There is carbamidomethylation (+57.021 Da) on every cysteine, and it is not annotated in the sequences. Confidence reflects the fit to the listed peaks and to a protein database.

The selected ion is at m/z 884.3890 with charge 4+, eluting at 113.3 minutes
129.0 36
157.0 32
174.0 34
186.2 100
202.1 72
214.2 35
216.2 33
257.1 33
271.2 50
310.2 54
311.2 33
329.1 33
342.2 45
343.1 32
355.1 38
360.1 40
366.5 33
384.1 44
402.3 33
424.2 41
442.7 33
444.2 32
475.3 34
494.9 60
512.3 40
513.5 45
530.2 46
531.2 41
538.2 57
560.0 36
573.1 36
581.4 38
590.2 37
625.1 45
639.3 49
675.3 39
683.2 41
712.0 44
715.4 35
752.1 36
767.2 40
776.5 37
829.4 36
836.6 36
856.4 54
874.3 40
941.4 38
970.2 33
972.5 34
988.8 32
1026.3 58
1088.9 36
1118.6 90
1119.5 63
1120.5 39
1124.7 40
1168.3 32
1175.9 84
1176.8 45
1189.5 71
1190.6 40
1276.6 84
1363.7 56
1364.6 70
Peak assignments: y10 (1118.6), y12 (1276.6), b2 (202.1), y11 (1189.5), y10 iso1 (1119.5), y4 (538.2), y13 (1363.7), b10-H2O (856.4), y2 (310.2), b3-H2O (271.2), b6-H2O (530.2), b4-H2O (342.2), b23-H3PO4++ (1124.7), b10 (874.3), b4 (360.1), y11 iso1 (1190.6), y5 (675.3), y6 (776.5), a2 (174.0)
Sequence: NSSASTIAAANVDS[+79.9663]DDDETNLSSAGGDITHDIYK
Confidence: 0.55
Next best: NSSASTIAAANVDSDDDET[+79.9663]NLSSAGGDITHDIYK (0.30)
The peaks do not settle the modification site.
Source protein: Vacuolar amino acid transporter 4 (AVT4, P50944)
Position in protein: 117-150
Organism: Saccharomyces cerevisiae
Neutral mass: 3533.527 Da

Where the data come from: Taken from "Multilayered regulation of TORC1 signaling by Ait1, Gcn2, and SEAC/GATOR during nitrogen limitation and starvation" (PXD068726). Sample: Saccharomyces cerevisiae. The sample was digested using trypsin. Acquisition was done on Orbitrap Fusion Lumos. Low-resolution MS/MS; allow 0.5 m/z on fragment masses.